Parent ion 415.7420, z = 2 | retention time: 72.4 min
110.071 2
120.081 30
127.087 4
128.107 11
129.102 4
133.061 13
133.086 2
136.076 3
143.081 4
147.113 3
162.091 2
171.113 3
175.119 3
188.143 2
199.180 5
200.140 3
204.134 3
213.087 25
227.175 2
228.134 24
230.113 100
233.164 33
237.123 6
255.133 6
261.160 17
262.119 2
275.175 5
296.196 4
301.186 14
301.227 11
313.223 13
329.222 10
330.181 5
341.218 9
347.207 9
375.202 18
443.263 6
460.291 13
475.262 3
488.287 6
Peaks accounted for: y1 +R (175.119), y3 +AE (375.202), y4 +L (488.287), y5^2+ +I (301.186), b2 +QT (230.113), b2-NH3 (213.087)
First choice: QTILAER
Est. probability: 0.85
Other contenders: none of these - 0.15
Mods: none
Chemical formula: C35H63N11O12
Monoisotopic mass: 829.4658 Da
Precursor mass error: +4.4 ppm
Cleavages seen: 4 of 6
From protein: Asterless (asl, Q9VNE4)
Location: 809-815
Observed mass: 829.469 Da

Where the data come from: The sample analysed here came from Drosophila melanogaster. Proteins were subjected to digestion with trypsin. Acquisition: HCD on Q Exactive.